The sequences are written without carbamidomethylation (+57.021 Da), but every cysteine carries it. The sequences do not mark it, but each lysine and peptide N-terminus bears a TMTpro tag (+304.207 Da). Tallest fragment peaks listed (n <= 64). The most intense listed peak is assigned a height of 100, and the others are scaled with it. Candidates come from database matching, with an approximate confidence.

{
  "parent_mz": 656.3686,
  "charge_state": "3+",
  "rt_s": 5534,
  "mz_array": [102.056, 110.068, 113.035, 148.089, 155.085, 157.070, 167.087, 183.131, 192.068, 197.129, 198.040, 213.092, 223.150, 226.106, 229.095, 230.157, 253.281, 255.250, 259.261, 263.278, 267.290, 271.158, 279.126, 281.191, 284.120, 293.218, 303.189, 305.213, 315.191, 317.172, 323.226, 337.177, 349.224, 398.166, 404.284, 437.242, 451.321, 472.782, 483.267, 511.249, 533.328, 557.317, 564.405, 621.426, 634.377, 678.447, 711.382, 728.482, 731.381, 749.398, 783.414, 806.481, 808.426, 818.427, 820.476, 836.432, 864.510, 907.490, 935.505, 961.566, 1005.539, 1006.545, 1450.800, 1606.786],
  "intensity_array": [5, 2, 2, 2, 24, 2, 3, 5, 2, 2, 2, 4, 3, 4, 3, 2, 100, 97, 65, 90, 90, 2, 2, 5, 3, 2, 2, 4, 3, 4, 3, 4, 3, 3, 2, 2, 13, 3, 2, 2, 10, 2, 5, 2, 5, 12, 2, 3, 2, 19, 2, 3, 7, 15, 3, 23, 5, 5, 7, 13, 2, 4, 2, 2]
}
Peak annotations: [(102.056, "E immonium"), (305.213, "tag ion"), (404.284, "b(1)"), (451.321, "y(1)"), (533.328, "b(2)"), (564.405, "y(2)"), (634.377, "b(3)"), (678.447, "y(3)"), (731.381, "b(4)-H2O"), (749.398, "b(4)"), (818.427, "b(5)-H2O"), (836.432, "b(5)"), (864.510, "y(5)"), (935.505, "b(6)"), (961.566, "y(6)"), (1006.545, "b(7)")]
Potential peptides:
- VETDSVAPGENLK - high, 99%
Modified residues: only the fixed ones; Calculated monoisotopic mass: 1966.0868 Da; Precursor mass error: -1.4 ppm; Share of listed intensity explained: 20%; Backbone bonds with an ion: 11 of 12; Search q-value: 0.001; Termini: one end was not made by the enzyme; Residues whose order the peaks leave open: G9-E10

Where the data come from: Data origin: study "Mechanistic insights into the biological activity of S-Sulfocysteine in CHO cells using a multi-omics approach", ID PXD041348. The sample material stems from Cricetulus griseus. Sample details: run type: fraction series; strain: CHO-K1 GS; material: cells; extract: tryptic peptides, high pH reversed-phase fraction; fraction: fraction 1. enzyme=trypsin. Acquired on timsTOF Pro.